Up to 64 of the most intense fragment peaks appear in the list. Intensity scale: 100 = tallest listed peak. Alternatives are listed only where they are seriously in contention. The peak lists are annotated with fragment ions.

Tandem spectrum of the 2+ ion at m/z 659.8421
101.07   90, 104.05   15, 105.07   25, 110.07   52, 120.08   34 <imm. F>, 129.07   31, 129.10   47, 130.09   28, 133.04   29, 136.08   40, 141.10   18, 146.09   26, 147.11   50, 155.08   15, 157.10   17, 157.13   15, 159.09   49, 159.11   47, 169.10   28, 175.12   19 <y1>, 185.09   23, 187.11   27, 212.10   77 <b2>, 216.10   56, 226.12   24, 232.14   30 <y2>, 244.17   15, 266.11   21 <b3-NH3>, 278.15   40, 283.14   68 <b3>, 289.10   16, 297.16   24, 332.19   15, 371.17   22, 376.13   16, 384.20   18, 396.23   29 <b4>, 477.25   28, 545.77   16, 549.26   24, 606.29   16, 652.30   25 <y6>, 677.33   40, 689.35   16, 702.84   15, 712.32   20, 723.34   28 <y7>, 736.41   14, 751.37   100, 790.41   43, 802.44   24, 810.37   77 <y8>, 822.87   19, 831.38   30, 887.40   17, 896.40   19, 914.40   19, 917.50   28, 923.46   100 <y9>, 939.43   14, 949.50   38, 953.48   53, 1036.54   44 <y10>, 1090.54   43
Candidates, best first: {"NPAILSAASFDGR": 0.85, "NPALLSAASFDGR": 0.15}
Mass alone cannot separate the I and L versions.
Elemental formula: C57H91N17O19 | Calculated monoisotopic mass: 1317.6677 Da | Precursor mass error: +1.5 ppm | Share of listed intensity explained: 26% | Observed mass: 1317.670 Da
Further peaks fit a co-eluting peptide: VSQC[Carbamidomethyl]PGAWHYLAEAQMK, charge 3, m/z 659.31; its peaks: y1 147.11, b2 187.11, y2 278.15, y4 477.25, y5 606.29, y6 677.33, y7 790.41, y8 953.48, y9 1090.54

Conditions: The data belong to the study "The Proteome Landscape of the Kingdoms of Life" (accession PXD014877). Sample details: organism: Gallus gallus; fraction: high-pH fraction 7. Proteins were digested with trypsin. Peptides were fragmented with HCD and the spectra were recorded on Q Exactive.